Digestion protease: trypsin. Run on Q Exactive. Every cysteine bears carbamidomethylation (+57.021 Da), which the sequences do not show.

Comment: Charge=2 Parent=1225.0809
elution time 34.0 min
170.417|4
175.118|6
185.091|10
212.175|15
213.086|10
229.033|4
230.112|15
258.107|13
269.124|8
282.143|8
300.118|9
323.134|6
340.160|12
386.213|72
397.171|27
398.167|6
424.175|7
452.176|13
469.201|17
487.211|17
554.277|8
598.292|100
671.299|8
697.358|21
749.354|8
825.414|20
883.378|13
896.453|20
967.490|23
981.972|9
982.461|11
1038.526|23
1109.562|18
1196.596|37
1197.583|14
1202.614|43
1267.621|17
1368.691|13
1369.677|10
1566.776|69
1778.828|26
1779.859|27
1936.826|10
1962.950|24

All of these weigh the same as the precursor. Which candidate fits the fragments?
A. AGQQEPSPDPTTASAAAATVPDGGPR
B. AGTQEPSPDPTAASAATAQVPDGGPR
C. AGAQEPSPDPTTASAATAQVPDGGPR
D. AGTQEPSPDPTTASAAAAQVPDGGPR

Pick D, AGTQEPSPDPTTASAAAAQVPDGGPR.

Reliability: high, 99%
Annotation: y1 = 175.118, int. PS = 185.091, int. PD = 213.086, b3 = 230.112, int. QE = 258.107, int. PSP = 282.143, int. SPD = 300.118, b4-18 = 340.160, y4 = 386.213, int. PSPD = 397.171, b5-18 = 469.201, b5 = 487.211, y6 = 598.292, b7 = 671.299, y7 = 697.358, y8 = 825.414, b9 = 883.378, y9 = 896.453, y10 = 967.490, y21^2 = 981.972, y11 = 1038.526, y12 = 1109.562, y13 = 1196.596, y14 = 1267.621, y17 = 1566.776, y21 = 1962.950